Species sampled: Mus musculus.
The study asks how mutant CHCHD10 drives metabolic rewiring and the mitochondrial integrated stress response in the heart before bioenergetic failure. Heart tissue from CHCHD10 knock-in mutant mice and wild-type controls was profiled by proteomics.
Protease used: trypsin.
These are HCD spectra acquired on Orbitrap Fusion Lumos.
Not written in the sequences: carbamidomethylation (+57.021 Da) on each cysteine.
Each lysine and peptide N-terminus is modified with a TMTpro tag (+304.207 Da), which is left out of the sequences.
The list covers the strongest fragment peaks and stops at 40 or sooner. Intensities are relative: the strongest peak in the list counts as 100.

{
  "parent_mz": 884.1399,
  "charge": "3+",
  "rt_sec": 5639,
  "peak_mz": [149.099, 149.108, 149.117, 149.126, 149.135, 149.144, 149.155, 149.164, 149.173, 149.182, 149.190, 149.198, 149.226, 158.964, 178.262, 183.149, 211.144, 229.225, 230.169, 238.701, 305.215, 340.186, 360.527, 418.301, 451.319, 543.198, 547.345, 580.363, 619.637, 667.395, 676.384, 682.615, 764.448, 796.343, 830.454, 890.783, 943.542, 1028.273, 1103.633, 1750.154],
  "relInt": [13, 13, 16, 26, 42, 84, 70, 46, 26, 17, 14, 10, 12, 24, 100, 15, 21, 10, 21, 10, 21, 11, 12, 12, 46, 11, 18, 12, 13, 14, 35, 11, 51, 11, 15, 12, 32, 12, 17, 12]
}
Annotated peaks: [(451.319, "y1 +K"), (580.363, "y2 +E"), (667.395, "y3 +S"), (764.448, "y4 +P"), (1103.633, "y7 +PLE"), (418.301, "b1 +L"), (547.345, "b2 +E"), (676.384, "b3 +E"), (830.454, "b5 +PG"), (943.542, "b6 +L"), (340.186, "PLE internal"), (305.215, "cleaved tag")]
Best candidate: LEEPGLLNMDMPLEPSEK - 99%
Modified residues: only the fixed ones
Monoisotopic mass: 2649.3891 Da
Error: +3.3 ppm
Backbone bonds with an ion: 10 of 17
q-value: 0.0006
Source protein: Remodeling and spacing factor 1 (Rsf1, E9PWW9)
Protein positions: 533-550
Measured neutral mass: 2649.398 Da
Order not shown by the fragments: P4-G5, L7-M11, P12-E14